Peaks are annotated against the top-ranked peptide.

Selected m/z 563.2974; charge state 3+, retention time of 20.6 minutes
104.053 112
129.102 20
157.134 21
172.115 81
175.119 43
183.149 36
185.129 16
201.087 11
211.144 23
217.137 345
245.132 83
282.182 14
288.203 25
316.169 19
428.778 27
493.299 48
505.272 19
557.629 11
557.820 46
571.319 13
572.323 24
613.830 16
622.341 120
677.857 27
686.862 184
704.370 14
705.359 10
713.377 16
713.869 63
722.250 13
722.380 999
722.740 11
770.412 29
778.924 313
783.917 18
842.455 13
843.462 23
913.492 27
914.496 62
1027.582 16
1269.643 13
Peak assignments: 175.119: y1+, 288.203: y2+, 428.778: y7++, 493.299: y8++, 557.820: y9++, 622.341: y10++, 686.862: y11++, 722.380: y12++, 778.924: y13++, 245.132: b2+, 316.169: b3+, 613.830: y10-NH3++, 677.857: y11-H2O++, 713.377: y12-H2O++, 713.869: y12-NH3++, 770.412: y13-NH3++, 217.137: a2+, 157.134: internal LA-CO, 185.129: internal LA, 201.087: internal AE, 104.053: Imm-M
Rank 1: MLAEEEERVNKALR
Match confidence: 99%
Other possibilities: -
Precursor mass error: -1.1 ppm
Intensity explained: 85%
Bond coverage: 9 of 13
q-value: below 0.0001
Measured neutral mass: 1686.870 Da
Residues whose order the peaks leave open: R8-A12

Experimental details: Taxonomy: Akkermansia muciniphila ATCC BAA-835. Conditions of this sample: strain: MucT (ATCC BAA-835); material: cells; medium: basal medium; treatment: vehicle control; time: 21 h. The peptides result from digestion with trypsin. The fragmentation method was HCD, and the measurements were made on Orbitrap Exploris 480.